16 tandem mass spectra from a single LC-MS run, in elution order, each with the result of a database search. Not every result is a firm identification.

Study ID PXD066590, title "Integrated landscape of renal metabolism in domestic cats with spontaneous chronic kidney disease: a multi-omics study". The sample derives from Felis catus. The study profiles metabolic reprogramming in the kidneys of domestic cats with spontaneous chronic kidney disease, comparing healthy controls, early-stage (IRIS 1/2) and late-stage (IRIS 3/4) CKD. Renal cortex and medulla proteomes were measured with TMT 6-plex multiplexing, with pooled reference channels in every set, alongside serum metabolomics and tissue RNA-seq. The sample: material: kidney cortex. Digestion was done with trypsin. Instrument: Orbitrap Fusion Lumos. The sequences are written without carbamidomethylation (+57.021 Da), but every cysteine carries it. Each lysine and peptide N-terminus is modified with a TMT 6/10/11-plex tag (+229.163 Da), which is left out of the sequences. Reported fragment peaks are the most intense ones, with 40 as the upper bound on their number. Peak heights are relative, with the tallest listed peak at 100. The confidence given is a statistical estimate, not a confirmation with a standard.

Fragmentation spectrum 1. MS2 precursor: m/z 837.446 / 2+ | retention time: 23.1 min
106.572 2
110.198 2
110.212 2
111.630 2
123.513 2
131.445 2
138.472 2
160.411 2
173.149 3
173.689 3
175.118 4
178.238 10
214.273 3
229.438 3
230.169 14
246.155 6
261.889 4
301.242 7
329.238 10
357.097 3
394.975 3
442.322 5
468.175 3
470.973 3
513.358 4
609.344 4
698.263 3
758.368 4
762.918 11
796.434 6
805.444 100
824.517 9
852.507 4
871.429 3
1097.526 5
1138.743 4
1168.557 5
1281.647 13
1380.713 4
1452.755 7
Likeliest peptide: VLATTHM(+15.99)QATEAR
Confidence in the match: high, 90%
Calculated monoisotopic mass: 1672.8769 Da | Explained intensity: 63% | Bonds covered: 6 of 12 | Protein's organism: Felis catus | Observed mass: 1672.877 Da
Fragment assignments:
- y1, 175.118
- whole tag, 230.169
- y2, 246.155
- a1, 301.242
- b1, 329.238
- b2, 442.322
- b3, 513.358
- p-CH4SO++, 805.444
- a6, 824.517
- b6, 852.507
- y10-CH4SO, 1097.526
- y12-CH4SO, 1281.647

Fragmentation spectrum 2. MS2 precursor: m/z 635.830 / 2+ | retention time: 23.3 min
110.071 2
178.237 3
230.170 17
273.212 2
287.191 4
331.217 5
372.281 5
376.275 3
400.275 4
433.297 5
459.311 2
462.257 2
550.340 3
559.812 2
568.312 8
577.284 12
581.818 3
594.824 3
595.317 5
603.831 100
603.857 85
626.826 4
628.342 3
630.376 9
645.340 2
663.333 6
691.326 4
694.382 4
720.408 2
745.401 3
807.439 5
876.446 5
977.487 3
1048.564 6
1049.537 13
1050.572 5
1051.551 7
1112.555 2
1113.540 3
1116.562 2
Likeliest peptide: TMDNM(+15.99)GK
Confidence in the match: high, 90%
Calculated monoisotopic mass: 1269.6463 Da | Explained intensity: 48% | Bonds covered: 6 of 6 | Protein's organism: Felis catus | Observed mass: 1269.645 Da
Fragment assignments:
- whole tag, 230.170
- b1, 331.217
- y1, 376.275
- y2, 433.297
- b2, 462.257
- b3, 577.284
- p-CH4SO++, 603.831
- p-H2O++, 626.826
- y4-CH4SO, 630.376
- a4, 663.333
- b4, 691.326
- y5-CH4SO, 745.401
- y6-CH4SO, 876.446

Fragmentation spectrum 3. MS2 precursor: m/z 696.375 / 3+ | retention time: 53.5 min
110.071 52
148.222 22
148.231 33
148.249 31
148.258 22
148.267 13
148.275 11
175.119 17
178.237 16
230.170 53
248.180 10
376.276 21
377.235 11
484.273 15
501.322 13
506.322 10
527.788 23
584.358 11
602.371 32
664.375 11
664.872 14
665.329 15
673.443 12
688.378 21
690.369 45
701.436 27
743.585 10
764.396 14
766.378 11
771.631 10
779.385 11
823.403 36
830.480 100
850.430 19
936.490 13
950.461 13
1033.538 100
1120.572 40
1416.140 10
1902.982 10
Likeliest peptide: ATVTVEHSPLGGNYASVR
Confidence in the match: very high, 99%
Calculated monoisotopic mass: 2086.1010 Da | Explained intensity: 62% | Bonds covered: 10 of 17 | Protein's organism: Felis catus | Observed mass: 2086.103 Da
Fragment assignments:
- Imm-H, 110.071
- y1, 175.119
- whole tag, 230.170
- b7++, 484.273
- b3, 501.322
- b8++, 527.788
- b4-H2O, 584.358
- b4, 602.371
- a5, 673.443
- p-H2O+++, 690.369
- b5, 701.436
- y7, 766.378
- y8, 823.403
- b6, 830.480
- y9, 936.490
- y10, 1033.538
- y11, 1120.572

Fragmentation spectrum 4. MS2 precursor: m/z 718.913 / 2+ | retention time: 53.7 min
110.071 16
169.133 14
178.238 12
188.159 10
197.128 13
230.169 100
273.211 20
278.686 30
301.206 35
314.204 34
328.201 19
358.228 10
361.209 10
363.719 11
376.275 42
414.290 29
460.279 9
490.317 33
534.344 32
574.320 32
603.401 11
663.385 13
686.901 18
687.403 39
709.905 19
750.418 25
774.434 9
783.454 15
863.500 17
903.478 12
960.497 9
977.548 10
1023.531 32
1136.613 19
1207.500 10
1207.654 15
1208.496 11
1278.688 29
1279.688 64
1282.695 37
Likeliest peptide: AICISEGTK
Confidence in the match: very high, 99%
Calculated monoisotopic mass: 1435.8110 Da | Explained intensity: 52% | Bonds covered: 8 of 8 | Protein's organism: Felis catus | Observed mass: 1435.811 Da
Fragment assignments:
- whole tag, 230.169
- a1, 273.211
- b1, 301.206
- y1, 376.275
- b2, 414.290
- y3, 534.344
- b3, 574.320
- y4, 663.385
- b4, 687.403
- p-H2O++, 709.905
- y5, 750.418
- b5, 774.434
- y6, 863.500
- b6, 903.478
- b7, 960.497
- y7, 1023.531
- y8, 1136.613

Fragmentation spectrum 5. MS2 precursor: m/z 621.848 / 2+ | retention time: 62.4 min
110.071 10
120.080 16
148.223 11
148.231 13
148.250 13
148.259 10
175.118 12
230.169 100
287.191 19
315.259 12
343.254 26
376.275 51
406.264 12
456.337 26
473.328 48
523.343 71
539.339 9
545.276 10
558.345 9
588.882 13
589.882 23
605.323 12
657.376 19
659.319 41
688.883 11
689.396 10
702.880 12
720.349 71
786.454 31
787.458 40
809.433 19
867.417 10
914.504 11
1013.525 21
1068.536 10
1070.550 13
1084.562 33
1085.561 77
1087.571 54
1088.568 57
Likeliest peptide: GFGNDFK
Confidence in the match: very high, 99%
Calculated monoisotopic mass: 1241.6810 Da | Explained intensity: 36% | Bonds covered: 5 of 6 | Protein's organism: Felis catus | Observed mass: 1241.681 Da
Fragment assignments:
- Imm-F, 120.080
- whole tag, 230.169
- b1, 287.191
- y1, 376.275
- a2, 406.264
- y2, 523.343
- b4, 605.323
- b5, 720.349
- y5, 809.433
- b6, 867.417

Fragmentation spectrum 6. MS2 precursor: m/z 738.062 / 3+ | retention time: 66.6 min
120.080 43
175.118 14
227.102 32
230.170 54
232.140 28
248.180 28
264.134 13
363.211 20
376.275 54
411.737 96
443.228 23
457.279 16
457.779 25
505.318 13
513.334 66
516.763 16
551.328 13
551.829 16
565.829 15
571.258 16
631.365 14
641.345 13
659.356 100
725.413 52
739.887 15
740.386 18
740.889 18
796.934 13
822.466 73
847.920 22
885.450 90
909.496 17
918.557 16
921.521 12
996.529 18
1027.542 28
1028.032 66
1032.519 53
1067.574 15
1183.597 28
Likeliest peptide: SSGPTPEFLASSPPDHK
Confidence in the match: very high, 99%
Calculated monoisotopic mass: 2211.1577 Da | Explained intensity: 63% | Bonds covered: 10 of 16 | Protein's organism: Felis catus | Observed mass: 2211.164 Da
Fragment assignments:
- Imm-F, 120.080
- int PE, 227.102
- whole tag, 230.170
- y4++, 363.211
- y1, 376.275
- y5++, 411.737
- y2, 513.334
- a5, 631.365
- b5-H2O, 641.345
- b5, 659.356
- y4, 725.413
- y5, 822.466
- b7, 885.450
- y6, 909.496
- y7, 996.529
- b8, 1032.519
- y8, 1067.574

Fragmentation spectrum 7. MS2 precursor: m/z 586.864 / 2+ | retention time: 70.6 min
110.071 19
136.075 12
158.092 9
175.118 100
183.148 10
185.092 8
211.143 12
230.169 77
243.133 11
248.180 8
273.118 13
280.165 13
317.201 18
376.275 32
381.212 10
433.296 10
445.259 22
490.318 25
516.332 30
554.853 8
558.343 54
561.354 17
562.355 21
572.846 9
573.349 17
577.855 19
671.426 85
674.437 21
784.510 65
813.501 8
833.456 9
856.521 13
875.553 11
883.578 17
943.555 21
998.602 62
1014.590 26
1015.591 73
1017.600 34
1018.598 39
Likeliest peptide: SQLLIVDR
Confidence in the match: very high, 99%
Calculated monoisotopic mass: 1171.7128 Da | Explained intensity: 52% | Bonds covered: 7 of 7 | Protein's organism: Felis catus | Observed mass: 1171.713 Da
Fragment assignments:
- y1-NH3, 158.092
- y1, 175.118
- whole tag, 230.169
- y2-NH3, 273.118
- b1, 317.201
- b2, 445.259
- b3, 558.343
- p-H2O++, 577.855
- b4, 671.426
- b5, 784.510
- y7, 856.521
- b6, 883.578
- b7, 998.602

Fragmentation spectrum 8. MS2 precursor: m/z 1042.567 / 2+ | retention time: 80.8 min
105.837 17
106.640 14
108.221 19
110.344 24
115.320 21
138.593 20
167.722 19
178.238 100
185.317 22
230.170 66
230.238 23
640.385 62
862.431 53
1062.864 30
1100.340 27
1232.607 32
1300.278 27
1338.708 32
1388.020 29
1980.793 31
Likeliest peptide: SISESEAQGNLVYTK
Confidence in the match: low, 60%
Observed mass: 2083.119 Da
Fragment assignments:
- whole tag, 230.170
- y3, 640.385
- b6, 862.431
- b10, 1232.607

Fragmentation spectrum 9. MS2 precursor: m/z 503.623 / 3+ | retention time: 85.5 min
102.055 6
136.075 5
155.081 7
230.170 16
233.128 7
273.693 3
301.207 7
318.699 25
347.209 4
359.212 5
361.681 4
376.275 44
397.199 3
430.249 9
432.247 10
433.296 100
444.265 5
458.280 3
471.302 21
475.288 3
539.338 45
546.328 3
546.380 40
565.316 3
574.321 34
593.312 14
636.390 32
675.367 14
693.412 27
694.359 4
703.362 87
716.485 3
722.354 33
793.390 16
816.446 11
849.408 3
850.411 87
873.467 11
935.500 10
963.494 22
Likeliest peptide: AMAAELGPYK
Confidence in the match: very high, 99%
Calculated monoisotopic mass: 1507.8474 Da | Explained intensity: 50% | Bonds covered: 8 of 9 | Observed mass: 1507.847 Da
Fragment assignments:
- Imm-E, 102.055
- Imm-Y, 136.075
- int GP, 155.081
- whole tag, 230.170
- b1, 301.207
- y3++, 318.699
- y4++, 347.209
- y1, 376.275
- b2, 432.247
- a3, 475.288
- y2, 539.338
- a4, 546.328
- b4, 574.321
- y3, 636.390
- a5, 675.367
- y4, 693.412
- b5, 703.362
- b6, 816.446
- b7, 873.467
Looks chimeric with: EAYEAGLIGK (3+, m/z 503.63): b2 430.249, y2 433.296, y3 546.380, b3 593.312, y5 716.485, b4 722.354, b5 793.390, b6 850.411, b7 963.494

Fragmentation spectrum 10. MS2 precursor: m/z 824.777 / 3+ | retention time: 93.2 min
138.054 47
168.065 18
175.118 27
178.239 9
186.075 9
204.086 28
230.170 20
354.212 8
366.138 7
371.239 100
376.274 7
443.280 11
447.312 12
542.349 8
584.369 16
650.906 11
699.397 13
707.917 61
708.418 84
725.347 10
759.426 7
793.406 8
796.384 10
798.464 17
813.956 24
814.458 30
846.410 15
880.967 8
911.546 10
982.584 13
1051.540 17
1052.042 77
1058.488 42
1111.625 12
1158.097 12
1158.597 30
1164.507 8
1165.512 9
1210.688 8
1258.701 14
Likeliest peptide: GGVVSEALKDPDVCTDPVR
Confidence in the match: high, 90%
Calculated monoisotopic mass: 2471.3096 Da | Explained intensity: 52% | Bonds covered: 6 of 18 | Protein's organism: Felis catus | Observed mass: 2471.309 Da
Fragment assignments:
- y1, 175.118
- whole tag, 230.170
- y3-NH3, 354.212
- y3, 371.239
- b3, 443.280
- b4, 542.349
- b10-NH3++, 699.397
- b10++, 707.917
- b10++ 13C, 708.418
- b12++, 813.956
- b12++ 13C, 814.458
- y7, 846.410
- b16++, 1051.540
- y9, 1058.488

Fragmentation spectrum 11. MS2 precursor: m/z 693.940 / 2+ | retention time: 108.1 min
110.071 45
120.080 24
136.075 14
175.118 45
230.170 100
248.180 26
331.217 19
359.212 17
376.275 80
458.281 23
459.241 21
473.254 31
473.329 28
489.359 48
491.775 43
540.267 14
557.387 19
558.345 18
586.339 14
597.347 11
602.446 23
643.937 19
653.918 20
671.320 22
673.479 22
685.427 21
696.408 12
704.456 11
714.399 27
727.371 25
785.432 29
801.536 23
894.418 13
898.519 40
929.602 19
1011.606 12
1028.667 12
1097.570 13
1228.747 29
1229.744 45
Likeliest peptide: ENIQALLK
Confidence in the match: very high, 99%
Calculated monoisotopic mass: 1385.8648 Da | Explained intensity: 50% | Bonds covered: 7 of 7 | Protein's organism: Felis catus | Observed mass: 1385.865 Da
Fragment assignments:
- whole tag, 230.170
- a1, 331.217
- b1, 359.212
- y1, 376.275
- b2, 473.254
- y2, 489.359
- a3, 558.345
- b3, 586.339
- y3, 602.446
- y4, 673.479
- p-NH3++, 685.427
- b4, 714.399
- b5, 785.432
- y5, 801.536
- b6, 898.519
- b7, 1011.606
- y7, 1028.667

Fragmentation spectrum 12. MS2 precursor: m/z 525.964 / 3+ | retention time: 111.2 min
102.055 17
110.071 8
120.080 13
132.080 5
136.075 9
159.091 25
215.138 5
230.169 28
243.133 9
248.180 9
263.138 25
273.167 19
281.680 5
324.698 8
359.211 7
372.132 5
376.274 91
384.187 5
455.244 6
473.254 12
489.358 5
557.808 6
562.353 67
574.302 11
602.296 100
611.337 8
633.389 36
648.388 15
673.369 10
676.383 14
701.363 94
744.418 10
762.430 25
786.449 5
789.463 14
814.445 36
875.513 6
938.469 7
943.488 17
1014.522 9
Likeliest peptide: ENEVLEAWK
Confidence in the match: very high, 99%
Calculated monoisotopic mass: 1574.8710 Da | Explained intensity: 81% | Bonds covered: 8 of 8 | Protein's organism: Felis catus | Observed mass: 1574.870 Da
Fragment assignments:
- Imm-E, 102.055
- Imm-W, 159.091
- int LE-CO, 215.138
- whole tag, 230.169
- int LE, 243.133
- y2-NH3++, 273.167
- y2++, 281.680
- b1, 359.211
- y1, 376.274
- b2-H2O, 455.244
- b2, 473.254
- y2, 562.353
- a3, 574.302
- b3, 602.296
- y3, 633.389
- a4, 673.369
- b4, 701.363
- y4-H2O, 744.418
- y4, 762.430
- a5, 786.449
- b5, 814.445
- y5, 875.513
- b6, 943.488
- b7, 1014.522

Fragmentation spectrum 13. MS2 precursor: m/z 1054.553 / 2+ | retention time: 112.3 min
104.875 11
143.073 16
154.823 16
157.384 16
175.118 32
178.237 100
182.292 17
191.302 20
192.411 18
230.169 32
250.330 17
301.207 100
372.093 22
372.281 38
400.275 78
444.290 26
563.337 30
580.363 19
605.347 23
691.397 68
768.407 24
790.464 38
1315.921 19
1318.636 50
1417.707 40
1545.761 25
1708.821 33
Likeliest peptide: AVYQVACGGELTGEGVIR
Confidence in the match: high, 90%
Calculated monoisotopic mass: 2107.0935 Da | Explained intensity: 64% | Bonds covered: 7 of 17 | Protein's organism: Felis catus | Observed mass: 2107.091 Da
Fragment assignments:
- y1, 175.118
- whole tag, 230.169
- b1, 301.207
- a2, 372.281
- b2, 400.275
- y4, 444.290
- b3, 563.337
- b4, 691.397
- b5, 790.464
- y13, 1318.636
- y14, 1417.707
- y15, 1545.761
- y16, 1708.821

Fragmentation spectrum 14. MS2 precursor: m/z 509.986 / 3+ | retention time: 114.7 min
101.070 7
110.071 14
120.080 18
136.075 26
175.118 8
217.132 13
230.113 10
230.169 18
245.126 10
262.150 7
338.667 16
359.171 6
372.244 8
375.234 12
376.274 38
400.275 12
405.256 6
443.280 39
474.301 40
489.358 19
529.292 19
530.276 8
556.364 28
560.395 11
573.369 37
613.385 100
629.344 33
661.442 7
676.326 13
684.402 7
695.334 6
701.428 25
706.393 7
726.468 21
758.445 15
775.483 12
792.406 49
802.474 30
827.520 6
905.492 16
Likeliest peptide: AAAIGITQVVISR
Confidence in the match: very high, 99%
Calculated monoisotopic mass: 1526.9347 Da | Explained intensity: 53% | Bonds covered: 11 of 12 | Protein's organism: Felis catus | Observed mass: 1526.936 Da
Fragment assignments:
- Imm-Q, 101.070
- y1, 175.118
- int TQ, 230.113
- whole tag, 230.169
- y2-NH3, 245.126
- y2, 262.150
- b2, 372.244
- y3, 375.234
- b3, 443.280
- y4, 474.301
- b4, 556.364
- y5, 573.369
- b5, 613.385
- y6-NH3, 684.402
- y6, 701.428
- b6, 726.468
- y7, 802.474
- b7, 827.520

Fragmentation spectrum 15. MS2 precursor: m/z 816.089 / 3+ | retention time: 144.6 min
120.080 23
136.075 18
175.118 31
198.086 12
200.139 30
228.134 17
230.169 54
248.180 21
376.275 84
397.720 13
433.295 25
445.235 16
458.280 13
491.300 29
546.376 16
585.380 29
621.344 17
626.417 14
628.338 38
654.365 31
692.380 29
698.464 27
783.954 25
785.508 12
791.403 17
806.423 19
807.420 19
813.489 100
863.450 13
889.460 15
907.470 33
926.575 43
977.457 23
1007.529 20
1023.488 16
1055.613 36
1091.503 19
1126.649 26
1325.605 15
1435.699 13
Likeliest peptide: ILEIDIEATQNCYYDK
Confidence in the match: very high, 99%
Calculated monoisotopic mass: 2445.2503 Da | Explained intensity: 49% | Bonds covered: 11 of 15 | Protein's organism: Felis catus | Observed mass: 2445.245 Da
Fragment assignments:
- Imm-Y, 136.075
- whole tag, 230.169
- y1, 376.275
- y2, 491.300
- b3, 585.380
- y3, 654.365
- b4, 698.464
- b5, 813.489
- b6, 926.575
- y5, 977.457
- b7, 1055.613
- y6, 1091.503
- b8, 1126.649

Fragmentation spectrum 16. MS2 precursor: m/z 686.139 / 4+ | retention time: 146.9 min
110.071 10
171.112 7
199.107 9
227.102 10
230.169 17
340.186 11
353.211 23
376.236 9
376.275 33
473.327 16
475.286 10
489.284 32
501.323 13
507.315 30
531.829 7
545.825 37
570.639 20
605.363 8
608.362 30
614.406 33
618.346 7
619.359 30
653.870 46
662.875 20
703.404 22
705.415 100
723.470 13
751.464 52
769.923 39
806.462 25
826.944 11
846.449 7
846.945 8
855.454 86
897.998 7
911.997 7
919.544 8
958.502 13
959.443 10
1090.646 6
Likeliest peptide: GITLHPELFSVDNGLLTPTMK
Confidence in the match: very high, 99%
Calculated monoisotopic mass: 2740.5239 Da | Explained intensity: 91% | Bonds covered: 16 of 20 | Protein's organism: Felis catus | Observed mass: 2740.527 Da
Fragment assignments:
- Imm-H, 110.071
- int GL, 171.112
- int TP, 199.107
- int PE, 227.102
- whole tag, 230.169
- int PEL, 340.186
- y4++, 353.211
- b5++, 376.236
- y1, 376.275
- a3, 473.327
- b7++, 489.284
- b3, 501.323
- y2, 507.315
- b8++, 545.825
- y3, 608.362
- b4, 614.406
- b9++, 619.359
- b10-H2O++, 653.870
- b10++, 662.875
- b11-H2O++, 703.404
- y4, 705.415
- a5, 723.470
- b5, 751.464
- b12++, 769.923
- y5, 806.462
- b13++, 826.944
- b14-H2O++, 846.449
- b14-NH3++, 846.945
- b14++, 855.454
- b15++, 911.997
- y6, 919.544
- b8, 1090.646